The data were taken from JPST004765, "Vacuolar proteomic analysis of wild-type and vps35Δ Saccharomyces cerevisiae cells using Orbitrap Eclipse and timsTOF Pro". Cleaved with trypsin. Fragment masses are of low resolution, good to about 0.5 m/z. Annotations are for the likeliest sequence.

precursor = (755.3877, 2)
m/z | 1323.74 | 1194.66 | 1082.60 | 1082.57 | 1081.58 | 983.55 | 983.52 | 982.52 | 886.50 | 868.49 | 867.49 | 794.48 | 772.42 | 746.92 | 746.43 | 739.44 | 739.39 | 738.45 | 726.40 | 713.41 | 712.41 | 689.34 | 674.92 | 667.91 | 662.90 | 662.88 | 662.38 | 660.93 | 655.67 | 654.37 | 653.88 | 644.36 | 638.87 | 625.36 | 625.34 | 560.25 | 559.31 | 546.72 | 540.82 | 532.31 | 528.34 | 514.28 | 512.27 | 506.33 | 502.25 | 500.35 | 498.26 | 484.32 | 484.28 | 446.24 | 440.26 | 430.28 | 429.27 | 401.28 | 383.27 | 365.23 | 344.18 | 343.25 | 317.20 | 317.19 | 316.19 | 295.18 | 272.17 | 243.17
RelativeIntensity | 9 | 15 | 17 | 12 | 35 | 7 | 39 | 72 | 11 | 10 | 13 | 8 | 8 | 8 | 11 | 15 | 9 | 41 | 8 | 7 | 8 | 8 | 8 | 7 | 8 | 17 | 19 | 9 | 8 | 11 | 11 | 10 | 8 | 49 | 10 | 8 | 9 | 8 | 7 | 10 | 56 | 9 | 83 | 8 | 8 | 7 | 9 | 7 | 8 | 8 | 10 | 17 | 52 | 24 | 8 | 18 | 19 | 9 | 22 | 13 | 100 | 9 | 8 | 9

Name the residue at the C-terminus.
Lysine, K.

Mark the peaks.
y4 = 512.27, y5 +I = 625.36, y6 +I = 738.45, y7 +E = 867.49, y8 +D = 982.52, y9 +V = 1081.58, y10 +I = 1194.66, y11 +E = 1323.74, y11(2+) = 662.38, b3 +SVE = 316.19, b4 +I = 429.27, b5 +V = 528.34, b7 +DE = 772.42, y9-18(2+) = 532.31, a4 = 401.28, a5 = 500.35, p-18(2+) = 746.43, b4 iso1 = 430.28, y6 iso1 = 739.39, y8 iso1 = 983.52, y9 iso1 = 1082.57

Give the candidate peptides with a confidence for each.
- SVEIVDEIISDYK (secure)

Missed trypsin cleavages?
Missed sites: 0.

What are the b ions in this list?
b3, b4, b5 and b7.

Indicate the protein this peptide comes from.
Serine--tRNA ligase, cytoplasmic (SES1, P07284), residues 28 to 40.